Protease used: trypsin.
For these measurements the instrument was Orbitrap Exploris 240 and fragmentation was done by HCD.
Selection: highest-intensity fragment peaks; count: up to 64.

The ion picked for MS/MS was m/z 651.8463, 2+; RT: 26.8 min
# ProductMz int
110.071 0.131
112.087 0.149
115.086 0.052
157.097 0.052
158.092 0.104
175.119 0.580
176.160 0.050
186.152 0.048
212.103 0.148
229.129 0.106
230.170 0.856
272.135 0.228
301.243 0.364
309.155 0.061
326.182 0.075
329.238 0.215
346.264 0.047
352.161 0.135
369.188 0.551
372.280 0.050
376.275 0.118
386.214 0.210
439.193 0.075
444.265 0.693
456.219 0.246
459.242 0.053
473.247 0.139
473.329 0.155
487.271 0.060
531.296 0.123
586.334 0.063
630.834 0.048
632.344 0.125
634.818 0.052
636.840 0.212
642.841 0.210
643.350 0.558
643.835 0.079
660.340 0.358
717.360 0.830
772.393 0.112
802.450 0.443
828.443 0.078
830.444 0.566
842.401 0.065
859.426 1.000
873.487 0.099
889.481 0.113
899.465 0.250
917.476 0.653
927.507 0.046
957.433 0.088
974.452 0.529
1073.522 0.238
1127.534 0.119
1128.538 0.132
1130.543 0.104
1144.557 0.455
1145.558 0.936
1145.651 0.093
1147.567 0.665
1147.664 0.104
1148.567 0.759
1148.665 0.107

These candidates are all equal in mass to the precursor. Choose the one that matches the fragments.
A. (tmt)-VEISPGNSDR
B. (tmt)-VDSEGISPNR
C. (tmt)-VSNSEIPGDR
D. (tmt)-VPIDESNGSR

Candidate B: (tmt)-VDSEGISPNR. The number of matched b and y ions is 3 for A, 15 for B, 3 for C and 3 for D.

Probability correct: 0.99
Fragment annotation: y(8) 859.426; whole tag 230.170; b(5) 717.360; b(2) 444.265; b(7) 917.476; y(1) 175.119; b(6) 830.444; y(6) 643.350; y(3)-NH3 369.188; y(9) 974.452; a(6) 802.450; a(1) 301.243; b(4) 660.340; b(7)-H2O 899.465; y(4)-NH3 456.219; y(2)-NH3 272.135; b(1) 329.238; y(3) 386.214; precursor-H2O++ 642.841; Imm-R-NH3 112.087; PN internal 212.103; y(4) 473.247; a(4) 632.344; b(3) 531.296; a(7) 889.481; y(7) 772.393; y(1)-NH3 158.092; y(9)-NH3 957.433; y(8)-NH3 842.401; y(5) 586.334